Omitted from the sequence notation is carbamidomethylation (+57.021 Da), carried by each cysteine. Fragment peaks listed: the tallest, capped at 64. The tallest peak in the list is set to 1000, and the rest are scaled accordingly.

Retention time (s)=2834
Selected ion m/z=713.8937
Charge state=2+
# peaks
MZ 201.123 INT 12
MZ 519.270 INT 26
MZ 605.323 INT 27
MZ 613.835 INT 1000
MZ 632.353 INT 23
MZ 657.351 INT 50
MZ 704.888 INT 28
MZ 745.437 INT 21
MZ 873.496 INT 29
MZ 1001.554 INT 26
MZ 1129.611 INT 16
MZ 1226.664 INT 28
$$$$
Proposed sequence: LSPGAQQLINMVR
Match probability: 99%
Elemental formula: C61H107N19O18S | Calculated mass: 1425.7762 Da | Precursor error: -2.4 ppm | Matched intensity: 100% | Bond coverage: 8 of 12 | Observed mass: 1425.773 Da | Order not fixed by the main ion series: G4-A5, N10-R13
Matched peaks: b2 = 201.123, y4 = 519.270, y11-NH3²⁺ = 605.323, y11²⁺ = 613.835, y5 = 632.353, y12²⁺ = 657.351, p-H2O²⁺ = 704.888, y6 = 745.437, y7 = 873.496, y8 = 1001.554, y10 = 1129.611, y11 = 1226.664

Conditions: Conditions of this sample: run type: standard. The data were collected using HCD fragmentation. Sample: chemically synthesised peptides.